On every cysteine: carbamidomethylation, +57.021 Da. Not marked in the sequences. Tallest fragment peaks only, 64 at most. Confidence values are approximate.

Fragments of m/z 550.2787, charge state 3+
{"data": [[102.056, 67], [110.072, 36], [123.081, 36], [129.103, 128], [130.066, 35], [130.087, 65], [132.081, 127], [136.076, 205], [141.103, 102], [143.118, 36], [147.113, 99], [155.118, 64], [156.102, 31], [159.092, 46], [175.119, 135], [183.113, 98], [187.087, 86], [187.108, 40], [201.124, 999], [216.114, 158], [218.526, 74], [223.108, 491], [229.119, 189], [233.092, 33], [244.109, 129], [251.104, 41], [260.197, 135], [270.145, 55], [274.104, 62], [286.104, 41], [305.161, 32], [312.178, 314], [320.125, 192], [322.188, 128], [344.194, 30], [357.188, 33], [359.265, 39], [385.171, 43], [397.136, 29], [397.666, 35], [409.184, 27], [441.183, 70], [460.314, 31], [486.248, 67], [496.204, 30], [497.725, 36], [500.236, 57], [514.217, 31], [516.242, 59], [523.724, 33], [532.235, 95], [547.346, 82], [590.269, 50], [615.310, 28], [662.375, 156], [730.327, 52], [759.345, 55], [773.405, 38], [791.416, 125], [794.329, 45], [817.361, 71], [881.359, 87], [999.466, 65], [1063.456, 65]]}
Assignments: y1 +K at 147.113; y2 +L at 260.197; y3 +V at 359.265; y4 +T at 460.314; y5 +S at 547.346; y6 +D at 662.375; y7 +E at 791.416; b2 +GW at 244.109; b3 +K(+114.04) at 486.248; b6 +TGD at 759.345; y1-H2O at 129.103; y1-NH3 at 130.087; y7-H2O at 773.405; a2 at 216.114; Imm-E at 102.056; Imm-W at 159.092
Proposed peptide: GWK(+114.04)TGDVEDSTVLK, very high
Mods: a diglycine remnant of ubiquitin on K3
Formula: C71H113N19O26
Theoretical neutral mass: 1647.8104 Da
Mass error: +2.3 ppm
Share of listed intensity explained: 23%
Backbone bonds with an ion: 10 of 13
Organism: Homo sapiens
Observed mass: 1647.814 Da
Residues whose order the peaks leave open: G1-W2, T4-D6

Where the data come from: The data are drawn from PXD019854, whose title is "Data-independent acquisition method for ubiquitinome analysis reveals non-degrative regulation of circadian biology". The material is from Homo sapiens. Experimental condition: strain: U2OS; material: cells; treatment: MG132 (proteasome inhibitor); dose: 10 µM; time: 4 h; medium: DMEM with 10% fetal bovine serum; extract: diGly (K-ε-GG) antibody enrichment; fraction: pool P1. Digest: trypsin. Peptides were fragmented with HCD and the spectra were recorded on Q Exactive.